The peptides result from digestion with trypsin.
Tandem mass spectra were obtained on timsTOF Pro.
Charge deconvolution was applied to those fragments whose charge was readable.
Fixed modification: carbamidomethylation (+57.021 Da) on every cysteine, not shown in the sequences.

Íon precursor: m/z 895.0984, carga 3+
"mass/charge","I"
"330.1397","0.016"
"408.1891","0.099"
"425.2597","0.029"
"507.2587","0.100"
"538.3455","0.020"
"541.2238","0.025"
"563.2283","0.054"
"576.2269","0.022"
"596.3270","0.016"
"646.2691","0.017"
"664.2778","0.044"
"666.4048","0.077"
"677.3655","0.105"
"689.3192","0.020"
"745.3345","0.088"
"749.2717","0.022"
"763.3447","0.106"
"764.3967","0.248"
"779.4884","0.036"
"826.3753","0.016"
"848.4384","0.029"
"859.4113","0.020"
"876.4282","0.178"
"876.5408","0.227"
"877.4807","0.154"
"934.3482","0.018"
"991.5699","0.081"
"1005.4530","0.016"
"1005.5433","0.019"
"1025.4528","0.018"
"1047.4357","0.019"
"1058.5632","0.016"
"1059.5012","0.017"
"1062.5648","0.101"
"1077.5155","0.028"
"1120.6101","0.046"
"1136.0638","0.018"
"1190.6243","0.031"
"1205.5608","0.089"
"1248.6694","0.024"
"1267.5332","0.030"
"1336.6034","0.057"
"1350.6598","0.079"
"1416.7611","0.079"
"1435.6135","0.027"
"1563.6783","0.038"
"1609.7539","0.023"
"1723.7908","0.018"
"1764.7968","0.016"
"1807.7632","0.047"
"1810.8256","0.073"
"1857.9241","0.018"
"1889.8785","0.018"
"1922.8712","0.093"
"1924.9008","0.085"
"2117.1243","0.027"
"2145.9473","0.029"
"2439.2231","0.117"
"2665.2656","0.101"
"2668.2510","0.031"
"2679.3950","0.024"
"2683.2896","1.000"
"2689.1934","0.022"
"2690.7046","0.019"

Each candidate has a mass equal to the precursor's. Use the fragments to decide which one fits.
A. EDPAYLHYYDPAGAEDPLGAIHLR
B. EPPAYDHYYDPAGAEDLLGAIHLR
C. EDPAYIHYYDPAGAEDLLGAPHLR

A: EDPAYLHYYDPAGAEDPLGAIHLR. Compare the matched b and y ions: 21 for A, 5 for B and 17 for C.

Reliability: confident, 99%
Identified fragments:
m/z 2683.2896: precursor
m/z 876.5408: y8
m/z 2439.2231: y22
m/z 991.5699: y9
m/z 1416.7611: y14
m/z 666.4048: y6
m/z 1807.7632: b16
m/z 1120.6101: y10
m/z 1563.6783: b14
m/z 779.4884: y7
m/z 1267.5332: b10
m/z 2145.9473: b20
m/z 425.2597: y3
m/z 1435.6135: b12
m/z 541.2238: int PAGAED
m/z 1248.6694: y12
m/z 576.2269: b5
m/z 538.3455: y4
m/z 689.3192: b6
m/z 1136.0638: y20^2+
m/z 1857.9241: y17
m/z 596.3270: y11^2+
m/z 826.3753: b7